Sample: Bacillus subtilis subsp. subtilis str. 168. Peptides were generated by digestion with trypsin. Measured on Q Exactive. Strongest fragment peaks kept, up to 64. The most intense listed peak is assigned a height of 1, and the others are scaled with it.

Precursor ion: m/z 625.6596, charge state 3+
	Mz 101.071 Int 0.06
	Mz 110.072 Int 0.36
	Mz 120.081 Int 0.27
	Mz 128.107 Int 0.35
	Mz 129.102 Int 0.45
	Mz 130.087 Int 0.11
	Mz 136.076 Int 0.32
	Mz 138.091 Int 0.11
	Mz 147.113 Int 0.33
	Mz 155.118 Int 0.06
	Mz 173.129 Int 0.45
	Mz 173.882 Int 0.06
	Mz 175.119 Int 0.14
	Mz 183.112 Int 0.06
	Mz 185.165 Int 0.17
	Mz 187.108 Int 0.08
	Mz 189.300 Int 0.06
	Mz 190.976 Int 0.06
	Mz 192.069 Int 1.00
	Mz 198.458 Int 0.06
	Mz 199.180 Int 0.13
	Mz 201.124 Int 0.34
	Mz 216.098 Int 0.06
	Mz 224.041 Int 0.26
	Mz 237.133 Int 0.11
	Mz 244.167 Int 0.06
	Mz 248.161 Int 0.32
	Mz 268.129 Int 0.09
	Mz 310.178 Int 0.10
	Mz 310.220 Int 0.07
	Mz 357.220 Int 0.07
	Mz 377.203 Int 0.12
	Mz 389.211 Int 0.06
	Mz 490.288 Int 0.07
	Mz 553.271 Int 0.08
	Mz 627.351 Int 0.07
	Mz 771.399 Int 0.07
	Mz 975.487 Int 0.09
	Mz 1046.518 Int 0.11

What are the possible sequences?
1) VTPPSTVFAAYNHLETK: 99%

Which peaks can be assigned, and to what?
{"imm(H)": 110.072, "imm(F)": 120.081, "y1-H2O": 129.102, "y1-NH3": 130.087, "imm(Y)": 136.076, "y1": 147.113, "a2": 173.129, "b2-H2O": 183.112, "b2": 201.124, "y4-NH3^2": 237.133, "y2": 248.161, "y3": 377.203, "y4": 490.288, "y5": 627.351, "y8": 975.487, "y9": 1046.518}

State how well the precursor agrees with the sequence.
Calculation gives m/z 625.6597, hence an error of -0.2 ppm.

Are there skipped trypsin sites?
Count: 0.

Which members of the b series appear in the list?
b2.

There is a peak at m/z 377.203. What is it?
The signal at m/z 377.203 corresponds to y3, namely the last 3 residues (ETK), charge 1+.